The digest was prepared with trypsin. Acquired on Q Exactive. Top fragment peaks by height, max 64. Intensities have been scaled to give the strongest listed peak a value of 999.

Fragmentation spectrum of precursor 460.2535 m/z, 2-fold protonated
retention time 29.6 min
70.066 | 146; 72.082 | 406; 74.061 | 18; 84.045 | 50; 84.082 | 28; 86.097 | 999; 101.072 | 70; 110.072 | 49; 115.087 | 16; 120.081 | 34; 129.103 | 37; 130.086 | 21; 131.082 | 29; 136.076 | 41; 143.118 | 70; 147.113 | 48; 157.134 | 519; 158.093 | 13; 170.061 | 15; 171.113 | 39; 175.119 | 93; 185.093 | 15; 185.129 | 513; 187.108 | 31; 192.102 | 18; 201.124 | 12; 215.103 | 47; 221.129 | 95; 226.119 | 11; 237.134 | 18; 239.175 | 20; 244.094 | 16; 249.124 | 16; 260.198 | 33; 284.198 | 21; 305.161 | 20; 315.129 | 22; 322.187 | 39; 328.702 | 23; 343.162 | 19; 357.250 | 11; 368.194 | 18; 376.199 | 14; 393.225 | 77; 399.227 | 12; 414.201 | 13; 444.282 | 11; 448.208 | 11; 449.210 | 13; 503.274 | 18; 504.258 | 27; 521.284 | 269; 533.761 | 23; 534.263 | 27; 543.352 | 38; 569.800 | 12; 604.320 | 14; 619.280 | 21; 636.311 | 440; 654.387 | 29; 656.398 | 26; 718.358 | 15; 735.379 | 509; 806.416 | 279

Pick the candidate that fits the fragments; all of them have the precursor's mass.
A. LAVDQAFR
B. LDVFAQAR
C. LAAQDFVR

Choice A (LAVDQAFR). How many b and y ions does each candidate match? 11 for A, 2 for B and 5 for C.

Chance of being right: 99%
Interpreted peaks:
- 72.082: Imm-V
- 84.045: Imm-Q-NH3
- 86.097: Imm-L/I
- 101.072: Imm-Q
- 120.081: Imm-F
- 143.118: internal AV-CO
- 157.134: a2+
- 158.093: y1-NH3+
- 171.113: internal AV
- 175.119: y1+
- 185.129: b2+
- 187.108: internal VD-CO
- 215.103: internal VD
- 244.094: internal DQ
- 284.198: b3+
- 305.161: y2-NH3+
- 315.129: internal DQA
- 322.187: y2+
- 343.162: internal VDQ
- 368.194: y6++
- 376.199: y3-NH3+
- 393.225: y3+
- 399.227: b4+
- 414.201: internal AVDQ
- 503.274: y4-H2O+
- 504.258: y4-NH3+
- 521.284: y4+
- 619.280: y5-NH3+
- 636.311: y5+
- 718.358: y6-NH3+
- 735.379: y6+
- 806.416: y7+